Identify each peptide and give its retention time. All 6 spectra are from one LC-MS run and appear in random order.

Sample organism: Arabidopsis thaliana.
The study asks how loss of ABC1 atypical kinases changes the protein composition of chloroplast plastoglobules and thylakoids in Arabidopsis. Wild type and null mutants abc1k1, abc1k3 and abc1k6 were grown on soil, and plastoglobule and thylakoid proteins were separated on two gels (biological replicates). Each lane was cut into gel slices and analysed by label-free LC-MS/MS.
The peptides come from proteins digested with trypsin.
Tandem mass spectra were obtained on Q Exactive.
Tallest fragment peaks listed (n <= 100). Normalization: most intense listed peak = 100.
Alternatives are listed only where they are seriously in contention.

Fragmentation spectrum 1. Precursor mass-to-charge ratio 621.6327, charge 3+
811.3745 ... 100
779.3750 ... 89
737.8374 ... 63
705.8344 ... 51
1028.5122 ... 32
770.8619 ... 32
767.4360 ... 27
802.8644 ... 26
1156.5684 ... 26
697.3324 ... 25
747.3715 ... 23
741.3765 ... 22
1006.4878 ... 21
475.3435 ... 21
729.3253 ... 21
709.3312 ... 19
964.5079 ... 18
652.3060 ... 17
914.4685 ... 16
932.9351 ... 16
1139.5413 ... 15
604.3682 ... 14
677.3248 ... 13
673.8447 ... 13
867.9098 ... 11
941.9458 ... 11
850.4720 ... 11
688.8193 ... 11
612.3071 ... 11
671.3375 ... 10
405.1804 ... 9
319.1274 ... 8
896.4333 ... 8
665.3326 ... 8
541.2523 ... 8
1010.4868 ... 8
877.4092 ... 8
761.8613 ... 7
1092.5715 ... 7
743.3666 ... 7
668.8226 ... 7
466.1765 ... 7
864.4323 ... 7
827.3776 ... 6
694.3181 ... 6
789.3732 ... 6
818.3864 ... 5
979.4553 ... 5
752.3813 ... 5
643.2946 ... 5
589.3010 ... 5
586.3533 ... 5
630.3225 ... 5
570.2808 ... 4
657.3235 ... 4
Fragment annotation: [(466.1765, "internal FGNM[Oxidation]"), (541.2523, "y13 3+"), (570.2808, "y9-NH3 2+"), (586.3533, "y5-H2O"), (604.3682, "y5"), (643.2946, "y10-H2O 2+"), (652.3060, "y10 2+"), (677.3248, "y11-CH4SO 2+"), (709.3312, "y11 2+"), (729.3253, "y12-NH3 2+"), (737.8374, "y12 2+"), (767.4360, "y6"), (779.3750, "y13-CH4SO 2+"), (802.8644, "y13-NH3 2+"), (811.3745, "y13 2+"), (850.4720, "y7-CH4SO"), (864.4323, "y15-CH4SO 2+"), (867.9098, "y14 2+"), (896.4333, "y15 2+"), (914.4685, "y7"), (964.5079, "y8-CH4SO"), (1010.4868, "y8-H2O"), (1028.5122, "y8"), (1092.5715, "y9-CH4SO"), (1139.5413, "y9-NH3"), (1156.5684, "y9")]
Top candidate: AGIFGNM[Oxidation]QNM[Oxidation]YETVKK - very strong
RT (min): 28.8

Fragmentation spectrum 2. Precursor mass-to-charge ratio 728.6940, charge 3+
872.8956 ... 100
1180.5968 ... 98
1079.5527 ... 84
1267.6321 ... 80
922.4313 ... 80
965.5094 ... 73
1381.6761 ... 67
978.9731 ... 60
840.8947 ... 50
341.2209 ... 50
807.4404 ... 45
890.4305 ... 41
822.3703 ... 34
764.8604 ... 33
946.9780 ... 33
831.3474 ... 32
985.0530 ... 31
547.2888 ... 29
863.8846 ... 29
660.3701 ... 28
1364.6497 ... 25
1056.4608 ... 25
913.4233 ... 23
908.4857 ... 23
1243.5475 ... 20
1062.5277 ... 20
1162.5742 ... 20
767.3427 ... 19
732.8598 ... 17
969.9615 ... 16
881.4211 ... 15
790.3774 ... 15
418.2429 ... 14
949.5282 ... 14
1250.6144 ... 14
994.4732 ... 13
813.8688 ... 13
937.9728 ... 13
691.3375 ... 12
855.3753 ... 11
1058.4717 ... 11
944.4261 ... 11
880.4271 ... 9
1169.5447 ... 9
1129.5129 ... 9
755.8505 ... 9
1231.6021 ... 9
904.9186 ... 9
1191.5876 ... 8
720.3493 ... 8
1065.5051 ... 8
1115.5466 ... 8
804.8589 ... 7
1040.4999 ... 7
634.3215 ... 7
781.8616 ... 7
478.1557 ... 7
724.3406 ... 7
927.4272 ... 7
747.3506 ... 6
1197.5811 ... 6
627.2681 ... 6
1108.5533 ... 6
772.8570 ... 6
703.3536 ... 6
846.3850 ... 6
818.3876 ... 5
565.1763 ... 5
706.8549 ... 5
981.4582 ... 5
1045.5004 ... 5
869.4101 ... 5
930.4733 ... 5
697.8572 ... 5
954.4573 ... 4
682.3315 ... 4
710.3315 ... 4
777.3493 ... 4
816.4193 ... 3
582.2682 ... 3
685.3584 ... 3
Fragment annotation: [(341.2209, "b3"), (418.2429, "y3"), (547.2888, "y4"), (634.3215, "y11 2+"), (660.3701, "y5"), (682.3315, "y12-H2O 2+"), (691.3375, "y12 2+"), (732.8598, "y13-CH4SO 2+"), (755.8505, "y13-H2O 2+"), (764.8604, "y13 2+"), (790.3774, "y14-CH4SO 2+"), (807.4404, "y6"), (822.3703, "y14 2+"), (840.8947, "y15-CH4SO 2+"), (863.8846, "y15-H2O 2+"), (872.8956, "y15 2+"), (890.4305, "y16-CH4SO 2+"), (908.4857, "y7"), (913.4233, "y16-H2O 2+"), (922.4313, "y16 2+"), (946.9780, "y17-CH4SO 2+"), (965.5094, "y8"), (969.9615, "y17-H2O 2+"), (978.9731, "y17 2+"), (1062.5277, "y9-NH3"), (1079.5527, "y9"), (1180.5968, "y10"), (1250.6144, "y11-NH3"), (1267.6321, "y11"), (1364.6497, "y12-NH3"), (1381.6761, "y12")]
Top candidate: NLLVTDM[Oxidation]NSTNGTFIEDKR - very strong
RT (min): 32.4

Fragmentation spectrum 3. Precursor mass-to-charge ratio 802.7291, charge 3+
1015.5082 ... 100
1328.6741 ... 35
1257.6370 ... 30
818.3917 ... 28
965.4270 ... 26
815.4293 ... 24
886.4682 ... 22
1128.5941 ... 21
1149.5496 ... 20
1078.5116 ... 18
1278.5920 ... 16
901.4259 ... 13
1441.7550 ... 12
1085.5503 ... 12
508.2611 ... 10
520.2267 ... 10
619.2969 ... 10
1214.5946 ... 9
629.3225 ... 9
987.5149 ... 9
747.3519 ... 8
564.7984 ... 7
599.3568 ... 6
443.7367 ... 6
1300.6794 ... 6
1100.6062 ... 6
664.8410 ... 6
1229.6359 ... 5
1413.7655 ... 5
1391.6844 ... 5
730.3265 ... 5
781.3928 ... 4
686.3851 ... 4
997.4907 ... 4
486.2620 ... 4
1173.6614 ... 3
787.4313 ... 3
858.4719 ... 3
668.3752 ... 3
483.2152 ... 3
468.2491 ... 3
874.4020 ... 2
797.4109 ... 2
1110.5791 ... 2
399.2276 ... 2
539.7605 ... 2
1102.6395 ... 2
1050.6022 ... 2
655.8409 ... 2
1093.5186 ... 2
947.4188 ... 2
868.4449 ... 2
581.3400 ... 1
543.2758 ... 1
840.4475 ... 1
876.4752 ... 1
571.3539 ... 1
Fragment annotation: [(443.7367, "b8 2+"), (483.2152, "y8 2+"), (508.2611, "b9 2+"), (520.2267, "y4"), (539.7605, "y9 2+"), (564.7984, "b10 2+"), (571.3539, "a5"), (581.3400, "b5-H2O"), (599.3568, "b5"), (619.2969, "y5"), (629.3225, "b11 2+"), (655.8409, "b12-H2O 2+"), (664.8410, "b12 2+"), (668.3752, "b6-H2O"), (686.3851, "b6"), (730.3265, "y6-NH3"), (747.3519, "y6"), (781.3928, "parent-CH4SO 3+"), (787.4313, "a7"), (797.4109, "b7-H2O"), (815.4293, "b7"), (818.3917, "y7"), (858.4719, "a8"), (886.4682, "b8"), (901.4259, "y8-CH4SO"), (947.4188, "y8-H2O"), (965.4270, "y8"), (987.5149, "a9"), (997.4907, "b9-H2O"), (1015.5082, "b9"), (1078.5116, "y9"), (1085.5503, "y10-CH4SO"), (1110.5791, "b10-H2O"), (1128.5941, "b10"), (1149.5496, "y10"), (1214.5946, "y11-CH4SO"), (1229.6359, "a11"), (1257.6370, "b11"), (1278.5920, "y11"), (1300.6794, "a12"), (1328.6741, "b12"), (1391.6844, "y12"), (1413.7655, "a13"), (1441.7550, "b13")]
Top candidate: RLESLSEAELEALM[Oxidation]AQVDEEK - very strong
RT (min): 39.3

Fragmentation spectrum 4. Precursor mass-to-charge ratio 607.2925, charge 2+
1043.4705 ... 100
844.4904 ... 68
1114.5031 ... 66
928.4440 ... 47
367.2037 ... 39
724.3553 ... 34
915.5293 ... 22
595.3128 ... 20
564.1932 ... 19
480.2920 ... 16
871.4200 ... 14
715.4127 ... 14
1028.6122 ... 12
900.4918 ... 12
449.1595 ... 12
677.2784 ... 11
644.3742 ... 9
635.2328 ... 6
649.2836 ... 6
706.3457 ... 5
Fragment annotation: [(367.2037, "y3"), (595.3128, "y5"), (706.3457, "y6-H2O"), (724.3553, "y6"), (871.4200, "y7"), (928.4440, "y8"), (1043.4705, "y9"), (1114.5031, "y10")]
Top candidate: VADGFEDIYGK - very strong
RT (min): 34.0

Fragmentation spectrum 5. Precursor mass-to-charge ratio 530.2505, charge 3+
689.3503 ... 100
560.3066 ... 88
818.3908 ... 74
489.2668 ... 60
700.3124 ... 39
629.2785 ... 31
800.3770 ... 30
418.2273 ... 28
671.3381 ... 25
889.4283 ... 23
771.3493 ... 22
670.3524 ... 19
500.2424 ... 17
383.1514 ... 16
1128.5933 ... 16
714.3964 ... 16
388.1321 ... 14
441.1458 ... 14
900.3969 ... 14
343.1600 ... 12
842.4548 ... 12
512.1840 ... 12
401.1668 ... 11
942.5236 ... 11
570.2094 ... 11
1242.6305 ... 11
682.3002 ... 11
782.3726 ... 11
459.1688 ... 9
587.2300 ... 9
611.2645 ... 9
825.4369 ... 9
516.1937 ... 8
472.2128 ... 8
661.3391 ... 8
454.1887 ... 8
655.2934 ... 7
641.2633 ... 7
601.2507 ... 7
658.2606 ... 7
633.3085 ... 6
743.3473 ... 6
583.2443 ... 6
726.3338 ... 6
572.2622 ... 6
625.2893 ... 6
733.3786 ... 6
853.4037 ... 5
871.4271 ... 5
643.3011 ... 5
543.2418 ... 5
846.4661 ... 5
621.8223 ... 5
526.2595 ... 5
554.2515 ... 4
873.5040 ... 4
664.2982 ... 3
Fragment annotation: [(343.1600, "internal AAEA"), (401.1668, "internal EEAA"), (418.2273, "y4"), (489.2668, "y5"), (500.2424, "b4"), (516.1937, "internal QEEE"), (560.3066, "y6"), (611.2645, "b5-H2O"), (629.2785, "b5"), (671.3381, "y7-H2O"), (682.3002, "b6-H2O"), (689.3503, "y7"), (700.3124, "b6"), (771.3493, "b7"), (800.3770, "y8-H2O"), (818.3908, "y8"), (871.4271, "y9-H2O"), (889.4283, "y9"), (900.3969, "b8")]
Top candidate: LQEEEAAEEAAEAAK - very strong
RT (min): 30.9

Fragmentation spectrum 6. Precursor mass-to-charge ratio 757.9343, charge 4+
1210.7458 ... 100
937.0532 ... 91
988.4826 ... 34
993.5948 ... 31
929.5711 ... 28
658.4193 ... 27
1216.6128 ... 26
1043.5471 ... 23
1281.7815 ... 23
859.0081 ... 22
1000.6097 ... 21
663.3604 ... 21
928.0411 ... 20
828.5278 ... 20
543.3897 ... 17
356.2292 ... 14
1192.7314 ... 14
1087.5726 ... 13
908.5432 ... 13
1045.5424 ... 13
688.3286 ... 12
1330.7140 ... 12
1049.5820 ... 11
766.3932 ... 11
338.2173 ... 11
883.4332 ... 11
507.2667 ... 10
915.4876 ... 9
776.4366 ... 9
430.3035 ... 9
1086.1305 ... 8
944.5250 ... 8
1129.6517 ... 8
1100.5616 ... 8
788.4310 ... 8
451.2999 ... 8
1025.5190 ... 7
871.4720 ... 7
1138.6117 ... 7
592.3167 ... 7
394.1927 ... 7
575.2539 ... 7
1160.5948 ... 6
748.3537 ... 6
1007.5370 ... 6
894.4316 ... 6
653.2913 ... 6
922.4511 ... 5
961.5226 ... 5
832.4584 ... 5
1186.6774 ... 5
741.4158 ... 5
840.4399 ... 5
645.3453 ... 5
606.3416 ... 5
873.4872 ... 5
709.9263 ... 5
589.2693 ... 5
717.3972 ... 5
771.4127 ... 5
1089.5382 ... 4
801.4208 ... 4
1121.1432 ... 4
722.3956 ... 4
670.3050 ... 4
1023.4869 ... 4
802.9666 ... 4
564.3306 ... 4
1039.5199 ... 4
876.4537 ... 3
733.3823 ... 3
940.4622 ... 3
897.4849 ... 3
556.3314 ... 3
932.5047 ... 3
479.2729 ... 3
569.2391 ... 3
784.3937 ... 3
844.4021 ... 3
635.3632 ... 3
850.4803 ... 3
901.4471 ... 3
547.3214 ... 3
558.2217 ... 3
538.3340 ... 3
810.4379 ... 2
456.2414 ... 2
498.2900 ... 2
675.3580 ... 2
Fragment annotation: [(430.3035, "y4"), (543.3897, "y5"), (556.3314, "b5"), (658.4193, "y6"), (709.9263, "y14 2+"), (828.5278, "y8"), (859.0081, "y17 2+"), (908.5432, "y18 2+"), (915.4876, "b9"), (928.0411, "y19-H2O 2+"), (929.5711, "y9"), (937.0532, "y19 2+"), (993.5948, "y20 2+"), (1000.6097, "y10"), (1043.5471, "b10"), (1086.1305, "y22 2+"), (1121.1432, "y23-NH3 2+"), (1129.6517, "y23 2+"), (1138.6117, "b11-H2O"), (1186.6774, "y24 2+"), (1192.7314, "y12-H2O"), (1210.7458, "y12"), (1281.7815, "y13")]
Top candidate: EIILSTNSGQIGVLANHAPIATAVDIGILK - very strong
RT (min): 43.2